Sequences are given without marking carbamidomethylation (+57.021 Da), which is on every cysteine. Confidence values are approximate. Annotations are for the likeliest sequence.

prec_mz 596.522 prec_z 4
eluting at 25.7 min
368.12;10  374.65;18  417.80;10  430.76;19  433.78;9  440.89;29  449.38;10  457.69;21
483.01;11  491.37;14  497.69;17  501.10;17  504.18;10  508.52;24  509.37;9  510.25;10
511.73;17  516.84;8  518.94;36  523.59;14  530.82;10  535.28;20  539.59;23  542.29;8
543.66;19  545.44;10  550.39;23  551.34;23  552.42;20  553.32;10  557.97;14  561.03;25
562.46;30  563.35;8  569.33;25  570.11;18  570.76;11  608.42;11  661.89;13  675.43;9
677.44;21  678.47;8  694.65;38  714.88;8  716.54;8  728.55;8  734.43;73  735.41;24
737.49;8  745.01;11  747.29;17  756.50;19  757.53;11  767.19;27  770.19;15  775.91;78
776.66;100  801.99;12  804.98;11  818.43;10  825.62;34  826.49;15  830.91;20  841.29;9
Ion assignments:
  562.46 y5
  677.44 y6
  734.43 y7
  756.50 y14++
  694.65 b13++
  775.91 b14++
  825.62 b15++
  563.35 y5 isotope
  678.47 y6 isotope
  735.41 y7 isotope
Candidate sequences:
1) HQGVMVGM[Dioxidation]GQKDSYVGDEAQSK (35%)
Measured neutral mass: 2382.059 Da

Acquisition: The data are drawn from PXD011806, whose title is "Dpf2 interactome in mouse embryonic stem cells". Sample from Mus musculus. Recorded for this sample: strain: E14; material: embryonic stem cells; extract: formaldehyde cross-linked FLAG affinity purification eluate, all gel bands. enzyme=trypsin. Which instrument and fragmentation? LTQ Orbitrap Velos and CID. Fragment masses are of low resolution, good to about 0.5 m/z.